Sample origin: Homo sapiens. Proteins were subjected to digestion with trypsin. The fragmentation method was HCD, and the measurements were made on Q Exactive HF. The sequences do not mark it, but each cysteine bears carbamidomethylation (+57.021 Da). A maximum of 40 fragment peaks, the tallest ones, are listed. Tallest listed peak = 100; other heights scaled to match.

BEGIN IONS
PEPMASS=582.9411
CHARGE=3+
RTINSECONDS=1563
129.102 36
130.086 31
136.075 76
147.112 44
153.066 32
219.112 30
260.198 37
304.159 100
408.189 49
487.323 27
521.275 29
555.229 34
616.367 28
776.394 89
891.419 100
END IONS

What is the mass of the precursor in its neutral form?
1745.801 Da. Working: subtract the proton mass 1.00728 from the m/z, then multiply by 3.

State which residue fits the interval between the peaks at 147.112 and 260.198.
Spacing 113.086 -> leucine or isoleucine (L/I), residue mass 113.084.

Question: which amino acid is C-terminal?
Lysine (K)

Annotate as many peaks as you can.
147.112 y1; 260.198 y2; 487.323 y4; 616.367 y5; 776.394 y6; 891.419 y7; 521.275 b4; 129.102 y1-H2O; 130.086 y1-NH3; 408.189 internal PFY; 555.229 internal PFYM[+15.9949]; 136.075 Imm-Y

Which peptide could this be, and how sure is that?
1. IPFYM[+15.9949]STDCENLLK 99%

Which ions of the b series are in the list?
b4.